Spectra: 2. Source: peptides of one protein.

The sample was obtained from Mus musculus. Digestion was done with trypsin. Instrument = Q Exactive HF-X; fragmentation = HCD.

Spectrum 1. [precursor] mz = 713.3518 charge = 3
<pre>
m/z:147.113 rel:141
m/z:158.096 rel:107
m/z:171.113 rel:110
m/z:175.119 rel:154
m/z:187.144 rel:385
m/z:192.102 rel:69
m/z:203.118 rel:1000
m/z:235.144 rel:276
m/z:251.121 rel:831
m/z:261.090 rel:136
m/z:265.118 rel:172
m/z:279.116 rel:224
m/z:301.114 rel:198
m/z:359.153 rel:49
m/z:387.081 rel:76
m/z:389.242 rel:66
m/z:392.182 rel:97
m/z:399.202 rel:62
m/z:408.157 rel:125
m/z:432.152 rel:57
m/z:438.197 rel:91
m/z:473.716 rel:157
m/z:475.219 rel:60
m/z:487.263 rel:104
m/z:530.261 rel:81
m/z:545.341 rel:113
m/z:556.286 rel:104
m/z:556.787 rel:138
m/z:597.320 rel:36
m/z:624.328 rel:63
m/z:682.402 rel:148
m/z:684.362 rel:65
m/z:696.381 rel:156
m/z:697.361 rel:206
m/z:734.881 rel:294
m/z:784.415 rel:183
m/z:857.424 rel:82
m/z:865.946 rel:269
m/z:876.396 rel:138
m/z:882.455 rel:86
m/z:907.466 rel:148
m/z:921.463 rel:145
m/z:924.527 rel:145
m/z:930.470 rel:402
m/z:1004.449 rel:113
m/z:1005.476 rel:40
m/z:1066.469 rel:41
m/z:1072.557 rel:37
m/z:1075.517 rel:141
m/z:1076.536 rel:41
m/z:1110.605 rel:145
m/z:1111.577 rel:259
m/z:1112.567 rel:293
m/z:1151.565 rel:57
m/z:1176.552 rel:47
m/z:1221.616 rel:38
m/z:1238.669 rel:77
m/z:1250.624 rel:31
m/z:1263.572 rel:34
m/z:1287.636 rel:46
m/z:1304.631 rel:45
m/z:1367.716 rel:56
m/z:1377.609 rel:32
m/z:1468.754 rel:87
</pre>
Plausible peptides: {"FMEYVTEQWELHRLEK": "99%"}
Assignments: 147.11 = y1 | 251.12 = a2 | 279.12 = b2 | 389.24 = y3 | 392.18 = internal EYV | 408.16 = b3 | 545.34 = y4 | 682.40 = y5 | 684.36 = y10^2+ | 734.88 = y11^2+ | 784.42 = y12^2+ | 865.95 = y13^2+ | 921.46 = y14-18^2+ | 924.53 = y7 | 930.47 = y14^2+ | 1110.61 = y8 | 1238.67 = y9 | 1367.72 = y10 | 1468.75 = y11

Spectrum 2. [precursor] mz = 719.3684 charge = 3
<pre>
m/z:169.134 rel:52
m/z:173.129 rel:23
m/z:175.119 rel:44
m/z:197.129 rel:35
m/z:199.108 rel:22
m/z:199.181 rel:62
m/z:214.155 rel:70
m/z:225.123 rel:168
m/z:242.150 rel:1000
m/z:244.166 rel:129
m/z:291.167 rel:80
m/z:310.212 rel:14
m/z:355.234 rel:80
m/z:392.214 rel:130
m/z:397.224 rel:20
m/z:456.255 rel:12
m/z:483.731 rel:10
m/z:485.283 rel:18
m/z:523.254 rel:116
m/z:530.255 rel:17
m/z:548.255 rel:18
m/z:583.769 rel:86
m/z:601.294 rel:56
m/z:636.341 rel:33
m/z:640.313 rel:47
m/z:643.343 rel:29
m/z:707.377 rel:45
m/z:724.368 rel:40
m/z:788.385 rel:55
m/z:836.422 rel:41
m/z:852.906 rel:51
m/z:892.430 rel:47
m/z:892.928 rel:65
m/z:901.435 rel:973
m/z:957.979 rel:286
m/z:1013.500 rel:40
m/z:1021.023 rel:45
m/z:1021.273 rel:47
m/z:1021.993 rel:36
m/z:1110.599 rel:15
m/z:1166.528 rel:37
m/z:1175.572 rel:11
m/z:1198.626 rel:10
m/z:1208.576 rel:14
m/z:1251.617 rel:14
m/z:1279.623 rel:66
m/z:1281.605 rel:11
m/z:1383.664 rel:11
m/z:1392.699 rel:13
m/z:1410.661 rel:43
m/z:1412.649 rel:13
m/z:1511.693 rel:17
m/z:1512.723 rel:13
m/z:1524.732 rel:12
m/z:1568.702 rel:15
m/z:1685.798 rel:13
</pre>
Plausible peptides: {"LQIPEEEREPVEAIMTGSK": "99%"}
Assignments: 169.13 = internal PV-28 | 197.13 = internal PV | 214.16 = a2 | 225.12 = b2-17 | 242.15 = b2 | 291.17 = y3 | 355.23 = b3 | 392.21 = y4 | 523.25 = y5 | 601.29 = y16^3+ | 636.34 = y6 | 707.38 = y7 | 788.39 = y14^2+ | 836.42 = y8 | 852.91 = y15^2+ | 892.43 = y16-18^2+ | 892.93 = y16-17^2+ | 901.44 = y16^2+ | 957.98 = y17^2+ | 1013.50 = y18-17^2+

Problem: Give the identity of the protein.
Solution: Protein regulator of cytokinesis 1 (Prc1, Q99K43).

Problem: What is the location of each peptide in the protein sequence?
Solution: LQIPEEEREPVEAIMTGSK (250-268), FMEYVTEQWELHRLEK (428-443).

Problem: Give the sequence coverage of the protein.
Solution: 35 of 603 residues covered (6%).